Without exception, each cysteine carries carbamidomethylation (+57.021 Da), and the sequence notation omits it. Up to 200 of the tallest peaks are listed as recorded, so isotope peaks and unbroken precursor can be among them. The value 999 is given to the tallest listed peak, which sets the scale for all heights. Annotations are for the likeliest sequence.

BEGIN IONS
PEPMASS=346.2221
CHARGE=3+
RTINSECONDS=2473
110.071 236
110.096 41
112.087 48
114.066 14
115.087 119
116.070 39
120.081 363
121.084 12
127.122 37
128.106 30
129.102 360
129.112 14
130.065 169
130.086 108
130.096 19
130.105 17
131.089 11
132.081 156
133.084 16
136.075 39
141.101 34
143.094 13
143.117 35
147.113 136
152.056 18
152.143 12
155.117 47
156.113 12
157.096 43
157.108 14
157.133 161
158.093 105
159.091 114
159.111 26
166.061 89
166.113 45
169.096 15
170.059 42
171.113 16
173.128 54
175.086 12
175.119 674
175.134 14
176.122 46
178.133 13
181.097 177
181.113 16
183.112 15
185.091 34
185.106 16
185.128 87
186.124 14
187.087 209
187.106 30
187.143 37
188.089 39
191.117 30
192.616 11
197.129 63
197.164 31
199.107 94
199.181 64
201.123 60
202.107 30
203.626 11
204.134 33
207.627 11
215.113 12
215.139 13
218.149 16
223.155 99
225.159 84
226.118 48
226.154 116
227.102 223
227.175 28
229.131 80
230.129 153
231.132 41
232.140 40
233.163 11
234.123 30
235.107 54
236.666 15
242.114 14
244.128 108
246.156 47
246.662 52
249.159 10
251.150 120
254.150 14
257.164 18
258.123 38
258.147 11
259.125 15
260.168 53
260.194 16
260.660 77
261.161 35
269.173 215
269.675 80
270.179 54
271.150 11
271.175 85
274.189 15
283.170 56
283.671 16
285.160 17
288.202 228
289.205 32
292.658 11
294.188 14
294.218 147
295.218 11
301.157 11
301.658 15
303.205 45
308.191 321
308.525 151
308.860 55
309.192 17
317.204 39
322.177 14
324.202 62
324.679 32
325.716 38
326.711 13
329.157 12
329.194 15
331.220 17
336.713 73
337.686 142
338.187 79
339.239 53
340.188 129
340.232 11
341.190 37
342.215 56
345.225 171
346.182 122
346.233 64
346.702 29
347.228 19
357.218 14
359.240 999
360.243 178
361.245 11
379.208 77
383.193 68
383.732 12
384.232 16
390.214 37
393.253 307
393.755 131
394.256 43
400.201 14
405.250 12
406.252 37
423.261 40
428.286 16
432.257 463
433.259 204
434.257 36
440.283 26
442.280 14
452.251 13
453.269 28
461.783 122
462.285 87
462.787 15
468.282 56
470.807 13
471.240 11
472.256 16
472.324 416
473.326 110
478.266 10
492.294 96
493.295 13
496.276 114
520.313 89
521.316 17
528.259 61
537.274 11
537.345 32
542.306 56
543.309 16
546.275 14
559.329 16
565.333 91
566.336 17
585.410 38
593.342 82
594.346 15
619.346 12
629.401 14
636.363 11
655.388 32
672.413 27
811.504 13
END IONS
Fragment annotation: 175.119 (y1 +R), 288.202 (y2 +I), 359.240 (y3 +A), 472.324 (y4 +L), 236.666 (y4²⁺), 585.410 (y5 +L), 811.504 (y7 +PE), 406.252 (y7²⁺), 226.154 (b2 +PK), 452.251 (b4 +PE), 565.333 (b5 +L), 283.170 (b5²⁺), 157.108 (y1-H2O), 158.093 (y1-NH3), 271.175 (y2-NH3), 342.215 (y3-NH3), 423.261 (b8-NH3²⁺), 322.177 (int(PEL-H2O)), 340.188 (int(PEL)), 453.269 (int(PELL)), 468.282 (int(KPEL)), 112.087 (imm. R-NH3), 129.112 (imm. R), 176.122 (y1+i), 283.671 (b5²⁺+i), 289.205 (y2+i), 341.190 (int(PEL)+i), 360.243 (y3+i), 361.245 (y3+2i), 473.326 (y4+i), 566.336 (b5+i)
Putative peptide: PKPELLAIR, confident
Elemental formula: C48H85N13O12
Mass error: +0.4 ppm
Intensity explained: 27%
Backbone bonds with an ion: 6 of 8
Protein: Ran-specific GTPase-activating protein (RANBP1, P43487)
Organism: Homo sapiens
Precursor neutral mass: 1035.644 Da
Cleavage: one end was not made by the enzyme
Order not fixed by the main ion series: P1-K2, P3-E4

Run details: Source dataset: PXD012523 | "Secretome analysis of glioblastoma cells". The sample derives from Homo sapiens. Sample conditions: strain: LN308 glioblastoma cell line; material: conditioned medium (secretome); medium: serum-free DMEM; extract: ethanol-precipitated proteins, tryptic digest. Cleavage enzyme: trypsin. Fragmentation was carried out by HCD, with Q Exactive as the instrument.